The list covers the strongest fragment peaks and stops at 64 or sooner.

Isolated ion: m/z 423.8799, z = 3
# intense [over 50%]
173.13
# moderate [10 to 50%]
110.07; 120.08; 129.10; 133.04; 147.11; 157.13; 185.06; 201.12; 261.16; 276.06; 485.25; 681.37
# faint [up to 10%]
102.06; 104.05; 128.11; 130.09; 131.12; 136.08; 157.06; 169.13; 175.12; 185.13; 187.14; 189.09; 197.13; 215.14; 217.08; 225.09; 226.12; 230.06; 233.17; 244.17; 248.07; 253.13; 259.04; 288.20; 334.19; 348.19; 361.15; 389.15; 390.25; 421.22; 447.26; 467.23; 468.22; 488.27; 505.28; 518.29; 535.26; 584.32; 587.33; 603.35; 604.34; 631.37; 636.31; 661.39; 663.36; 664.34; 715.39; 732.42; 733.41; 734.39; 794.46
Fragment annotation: a2 = 173.13; internal-C(+57.02)D = 276.06; y6 = 681.37; y1-H2O = 129.10; imm C(cam) = 133.04; y4 = 485.25; imm H = 110.07; b2 = 201.12; y1 = 147.11; y2 = 261.16; y3 = 348.19; internal-IC(+57.02)D = 389.15; y1-NH3 = 130.09; internal-PVH = 334.19; internal-PV = 197.13; internal-PV-CO = 169.13; y9 2+ = 535.26; internal-C(+57.02)D-CO = 248.07; y4-H2O = 467.23; y7 = 794.46; y6-NH3 = 664.34; y6-H2O = 663.36; y5 = 584.32; internal-PVHS = 421.22; b3 = 361.15; y4-NH3 = 468.22
Peptide call: SIC(+57.02)DLPVHSNK
Assignment confidence: 99%
Mods: carbamidomethylation on C3; Molecular formula: C53H88N16O18S; Calculated mass: 1268.6183 Da; Precursor mass error: -0.4 ppm; Explained intensity: 62%; Neutral mass: 1268.618 Da

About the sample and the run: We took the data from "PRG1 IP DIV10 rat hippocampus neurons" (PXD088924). In terms of species, the sample is from Rattus norvegicus. The sample: material: primary hippocampal neurons, immunoprecipitate; time: 10 days in vitro. Digestion enzyme: trypsin. Mass spectrometer used: Q Exactive HF-X. Peaks come from MaxQuant's processed lists, in which most multiply charged fragments are given as 1+.